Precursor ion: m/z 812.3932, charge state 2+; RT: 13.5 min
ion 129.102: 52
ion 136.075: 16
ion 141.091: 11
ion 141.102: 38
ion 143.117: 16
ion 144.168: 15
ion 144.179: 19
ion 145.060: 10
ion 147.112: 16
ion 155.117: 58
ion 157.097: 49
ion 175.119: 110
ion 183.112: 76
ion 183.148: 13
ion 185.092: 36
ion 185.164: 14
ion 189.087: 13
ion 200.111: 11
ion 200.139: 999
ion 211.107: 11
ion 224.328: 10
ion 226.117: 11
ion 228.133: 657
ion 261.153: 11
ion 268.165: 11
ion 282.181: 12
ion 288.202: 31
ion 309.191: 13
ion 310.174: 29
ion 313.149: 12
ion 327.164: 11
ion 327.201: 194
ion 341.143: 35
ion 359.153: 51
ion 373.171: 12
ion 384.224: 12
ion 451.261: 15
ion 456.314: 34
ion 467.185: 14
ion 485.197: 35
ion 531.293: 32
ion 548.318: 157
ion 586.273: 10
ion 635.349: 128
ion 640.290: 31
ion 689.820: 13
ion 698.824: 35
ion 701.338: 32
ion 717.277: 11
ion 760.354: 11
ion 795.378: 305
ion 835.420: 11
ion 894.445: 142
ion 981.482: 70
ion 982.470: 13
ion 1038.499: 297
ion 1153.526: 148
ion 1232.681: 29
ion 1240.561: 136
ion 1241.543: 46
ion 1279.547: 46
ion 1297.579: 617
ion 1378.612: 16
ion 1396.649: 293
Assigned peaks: 129.102 [internal VG-CO], 136.075 [Imm-Y], 145.060 [internal GS], 157.097 [internal VG], 175.119 [y1+], 185.092 [internal SP], 200.139 [a2+], 211.107 [b2-NH3+], 228.133 [b2+], 288.202 [y2+], 309.191 [b3-H2O+], 310.174 [b3-NH3+], 327.201 [b3+], 359.153 [internal VGSD], 384.224 [b4+], 451.261 [y3+], 531.293 [y4-NH3+], 548.318 [y4+], 635.349 [y5+], 640.290 [y12-H2O++], 689.820 [y13-H2O++], 698.824 [y13++], 795.378 [y6+], 894.445 [y7+], 981.482 [y8+], 1038.499 [y9+], 1153.526 [y10+], 1240.561 [y11+], 1297.579 [y12+], 1396.649 [y13+]
Ranked matches:
1. NIVGSDGSVC(+57.02)SPYLR	99%
PTMs: carbamidomethylation on C10
Elemental formula: C68H110N20O24S
Precursor mass error: -0.3 ppm
Explained intensity: 86%
From protein: Formin-A (forA, Q54WH2)
Protein's organism: Dictyostelium discoideum
Observed mass: 1622.772 Da
Residues whose order the peaks leave open: N1-I2

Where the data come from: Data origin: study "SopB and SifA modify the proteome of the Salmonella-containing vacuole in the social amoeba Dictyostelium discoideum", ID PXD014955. The study's record names Dictyostelium discoideum and Salmonella enterica subsp. enterica serovar Typhimurium str. 14028S. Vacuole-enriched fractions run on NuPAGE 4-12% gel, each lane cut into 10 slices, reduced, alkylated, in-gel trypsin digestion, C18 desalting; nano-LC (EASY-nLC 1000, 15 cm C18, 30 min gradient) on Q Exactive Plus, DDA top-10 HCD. Sample conditions: fraction: gel slice 3. The protease here was trypsin. Peptide fragmentation: HCD.